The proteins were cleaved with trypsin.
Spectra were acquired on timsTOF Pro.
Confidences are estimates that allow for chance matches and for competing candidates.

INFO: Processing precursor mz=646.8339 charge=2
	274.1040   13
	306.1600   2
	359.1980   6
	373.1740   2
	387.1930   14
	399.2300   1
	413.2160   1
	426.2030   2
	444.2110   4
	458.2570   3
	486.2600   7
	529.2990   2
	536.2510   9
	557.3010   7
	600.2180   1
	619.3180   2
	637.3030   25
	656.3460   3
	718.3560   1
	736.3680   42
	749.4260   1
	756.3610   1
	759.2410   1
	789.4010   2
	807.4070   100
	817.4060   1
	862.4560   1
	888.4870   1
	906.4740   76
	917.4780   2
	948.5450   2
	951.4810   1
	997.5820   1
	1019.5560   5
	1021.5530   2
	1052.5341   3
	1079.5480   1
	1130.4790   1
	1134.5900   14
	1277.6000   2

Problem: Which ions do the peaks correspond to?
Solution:
807.4070 y7
906.4740 y8
736.3680 y6
637.3030 y5
1134.5900 y10
387.1930 b4
274.1040 b3
536.2510 y4
486.2600 b5
557.3010 b6
1019.5560 y9
789.4010 y7-H2O
529.2990 a6
306.1600 y2
718.3560 y6-H2O

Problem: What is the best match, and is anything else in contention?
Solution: SADIVAVTTEMR (confidence 0.99)

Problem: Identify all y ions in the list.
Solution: y2, y4, y5, y6, y7, y8, y9 and y10.